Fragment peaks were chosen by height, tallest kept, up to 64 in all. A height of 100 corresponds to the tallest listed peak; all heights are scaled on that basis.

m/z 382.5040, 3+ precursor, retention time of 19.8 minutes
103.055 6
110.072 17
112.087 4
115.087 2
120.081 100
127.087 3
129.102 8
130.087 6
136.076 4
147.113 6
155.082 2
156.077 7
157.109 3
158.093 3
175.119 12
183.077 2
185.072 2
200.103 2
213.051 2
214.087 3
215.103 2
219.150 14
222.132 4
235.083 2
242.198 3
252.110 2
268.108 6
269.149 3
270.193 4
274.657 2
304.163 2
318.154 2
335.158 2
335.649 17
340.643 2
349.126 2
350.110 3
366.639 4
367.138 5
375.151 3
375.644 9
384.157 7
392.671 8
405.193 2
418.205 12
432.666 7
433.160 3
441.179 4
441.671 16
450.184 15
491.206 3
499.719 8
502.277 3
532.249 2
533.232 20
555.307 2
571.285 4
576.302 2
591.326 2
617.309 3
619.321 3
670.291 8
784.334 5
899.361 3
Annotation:
mz,ion
175.12,y1 +R
304.16,y2 +Q[Deamidated]
418.21,y3 +N
533.23,y4 +D
670.29,y5 +H
335.65,y5++
784.33,y6 +N
392.67,y6++
899.36,y7 +D
450.18,y7++
499.72,y8++ +V
157.11,y1-H2O
158.09,y1-NH3
384.16,y6-NH3++
441.18,y7-H2O++
441.67,y7-NH3++
491.21,y8-NH3++
219.15,a2
215.10,int. VD
252.11,int. NH
367.14,int. DNH
110.07,imm. H
112.09,imm. R-NH3
120.08,imm. F
Top candidate: FVDNHDNQ[Deamidated]R
ID confidence: 0.98
Could also be: -
Modifications: deamidation on Q8
Chemical formula: C47H68N16O18
Observed mass: 1144.490 Da

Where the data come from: Derived from Homo sapiens. Sample conditions: material: stimulated saliva; extract: LysC and trypsin digest; method: nano-LC C18 reversed phase, Q Exactive HF, top12 DDA HCD. Peptides were fragmented with HCD.